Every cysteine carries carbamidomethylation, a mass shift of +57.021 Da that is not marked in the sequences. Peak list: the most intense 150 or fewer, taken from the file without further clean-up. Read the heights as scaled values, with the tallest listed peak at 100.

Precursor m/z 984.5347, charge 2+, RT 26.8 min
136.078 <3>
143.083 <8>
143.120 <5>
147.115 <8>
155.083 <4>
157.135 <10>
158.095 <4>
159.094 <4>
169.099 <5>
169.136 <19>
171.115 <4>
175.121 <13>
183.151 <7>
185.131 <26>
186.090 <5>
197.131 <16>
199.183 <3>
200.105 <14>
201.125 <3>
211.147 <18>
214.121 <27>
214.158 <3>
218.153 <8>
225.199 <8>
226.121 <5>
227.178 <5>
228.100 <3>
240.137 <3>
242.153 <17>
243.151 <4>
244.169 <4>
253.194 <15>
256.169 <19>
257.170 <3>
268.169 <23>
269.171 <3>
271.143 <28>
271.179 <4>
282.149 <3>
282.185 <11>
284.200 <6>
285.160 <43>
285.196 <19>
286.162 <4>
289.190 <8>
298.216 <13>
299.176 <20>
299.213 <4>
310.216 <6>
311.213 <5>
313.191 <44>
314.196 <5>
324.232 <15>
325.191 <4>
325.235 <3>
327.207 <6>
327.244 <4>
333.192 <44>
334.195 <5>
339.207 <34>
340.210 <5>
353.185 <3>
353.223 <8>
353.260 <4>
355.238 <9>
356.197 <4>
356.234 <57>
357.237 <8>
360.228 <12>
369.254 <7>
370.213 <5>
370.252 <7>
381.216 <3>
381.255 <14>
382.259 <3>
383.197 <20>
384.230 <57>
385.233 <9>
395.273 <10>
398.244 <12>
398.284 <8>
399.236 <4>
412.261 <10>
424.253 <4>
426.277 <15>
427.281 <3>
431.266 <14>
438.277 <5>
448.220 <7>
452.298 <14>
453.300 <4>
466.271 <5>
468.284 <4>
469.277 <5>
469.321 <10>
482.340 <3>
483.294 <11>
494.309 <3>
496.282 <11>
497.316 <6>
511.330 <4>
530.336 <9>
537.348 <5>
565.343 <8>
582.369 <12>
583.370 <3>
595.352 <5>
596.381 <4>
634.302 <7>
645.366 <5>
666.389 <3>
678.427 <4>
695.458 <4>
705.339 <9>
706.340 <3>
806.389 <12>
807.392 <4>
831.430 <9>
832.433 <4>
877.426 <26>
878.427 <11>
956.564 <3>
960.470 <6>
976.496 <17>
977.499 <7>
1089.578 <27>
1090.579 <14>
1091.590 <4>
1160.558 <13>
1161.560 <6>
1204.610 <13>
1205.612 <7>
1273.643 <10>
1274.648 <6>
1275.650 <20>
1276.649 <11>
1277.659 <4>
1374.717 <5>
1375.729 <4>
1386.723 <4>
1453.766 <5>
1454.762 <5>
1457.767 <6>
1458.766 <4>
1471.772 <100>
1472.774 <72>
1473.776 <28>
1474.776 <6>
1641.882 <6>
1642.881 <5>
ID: VNALIAILAAEGEDVAEAAK
Match confidence: 90%
Modifications: none; Precursor mass error: -1.4 ppm; Intensity explained: 13%; Backbone bonds with an ion: 10 of 19; Neutral mass: 1967.055 Da; Residues whose order the peaks leave open: V1-N2, A9-E17
Marked peaks: 147.115 y1 | 201.125 y2-NH3 | 214.121 b2 | 218.153 y2 | 271.179 y3-H2O | 285.160 b3 | 286.162 b3 isotope | 289.190 y3 | 370.252 a4 | 381.216 b4-NH3 | 398.244 b4 | 494.309 b5-NH3 | 511.330 b5 | 565.343 b6-NH3 | 582.369 b6 | 583.370 b6 isotope | 678.427 b7-NH3 | 695.458 b7 | 1160.558 y12 | 1161.560 y12 isotope | 1273.643 y13 | 1274.648 y13 isotope | 1386.723 y14 | 1457.767 y15 | 1458.766 y15 isotope

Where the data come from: The protease used was trypsin. Acquisition details: instrument Q Exactive, fragmentation HCD.